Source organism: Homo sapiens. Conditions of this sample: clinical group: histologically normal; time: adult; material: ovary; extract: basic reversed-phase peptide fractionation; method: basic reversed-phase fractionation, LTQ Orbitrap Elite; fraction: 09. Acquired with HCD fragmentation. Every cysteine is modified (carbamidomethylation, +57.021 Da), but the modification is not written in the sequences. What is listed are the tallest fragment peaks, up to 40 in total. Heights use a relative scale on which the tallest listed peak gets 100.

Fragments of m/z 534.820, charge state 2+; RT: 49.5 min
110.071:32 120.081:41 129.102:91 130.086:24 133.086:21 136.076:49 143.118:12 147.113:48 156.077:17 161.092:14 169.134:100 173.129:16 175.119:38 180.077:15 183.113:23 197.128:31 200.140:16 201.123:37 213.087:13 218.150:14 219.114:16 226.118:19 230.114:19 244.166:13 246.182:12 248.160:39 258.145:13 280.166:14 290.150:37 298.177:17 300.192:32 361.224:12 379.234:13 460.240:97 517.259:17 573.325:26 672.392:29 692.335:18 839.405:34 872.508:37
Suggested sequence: PVTVVLPDTK (99%)
Mods: none; Elemental formula: C49H85N11O15; Monoisotopic mass: 1067.6227 Da; Intensity explained: 59%; Backbone bonds with an ion: 7 of 9; Species: Homo sapiens; Neutral mass: 1067.625 Da; Order not shown by the fragments: P1-V2, P7-D8
Ions assigned:
y1: 147.113
y2: 248.160
y4: 460.240
y5: 573.325
y6: 672.392
y8: 872.508
b2: 197.128
b3: 298.177
y1-H2O: 129.102
y1-NH3: 130.086
b3-H2O: 280.166
b4-H2O: 379.234
a2: 169.134
internal-VT-CO: 173.129
internal-VT-H2O: 183.113
internal-VT: 201.123
internal-PD: 213.087
internal-VTV: 300.192